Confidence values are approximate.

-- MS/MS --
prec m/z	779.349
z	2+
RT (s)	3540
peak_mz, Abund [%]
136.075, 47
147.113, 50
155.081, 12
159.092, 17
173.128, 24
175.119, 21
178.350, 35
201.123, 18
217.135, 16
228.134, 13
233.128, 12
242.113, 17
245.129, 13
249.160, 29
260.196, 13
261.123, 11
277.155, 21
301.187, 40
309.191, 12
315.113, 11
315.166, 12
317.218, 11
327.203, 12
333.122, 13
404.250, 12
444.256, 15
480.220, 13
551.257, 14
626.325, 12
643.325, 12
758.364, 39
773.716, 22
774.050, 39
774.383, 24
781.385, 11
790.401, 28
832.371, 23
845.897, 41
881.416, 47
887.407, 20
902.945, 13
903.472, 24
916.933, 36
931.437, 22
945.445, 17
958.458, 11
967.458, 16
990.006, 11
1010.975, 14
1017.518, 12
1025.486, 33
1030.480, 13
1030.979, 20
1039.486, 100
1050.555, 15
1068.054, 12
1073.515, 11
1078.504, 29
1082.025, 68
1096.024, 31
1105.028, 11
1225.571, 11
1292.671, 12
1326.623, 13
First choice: C(+57.02)ATFFVFTDYMR
P(correct): 0.90
Also possible: none
Formula: C72H100N16O19S2 | Cleavage: one end was not made by the enzyme | Stretches of unproven order: C1-A2, F7-M11
Marked peaks: Imm-Y at 136.075, y(1) at 175.119, b(3)-H2O at 315.113, b(3) at 333.122, y(6) at 832.371, y(7) at 931.437, y(8) at 1078.504, y(9) at 1225.571, y(10) at 1326.623

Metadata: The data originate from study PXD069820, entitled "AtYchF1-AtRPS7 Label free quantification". Sample: Arabidopsis thaliana. Digestion: trypsin. Which instrument and fragmentation? Orbitrap Fusion Lumos and HCD.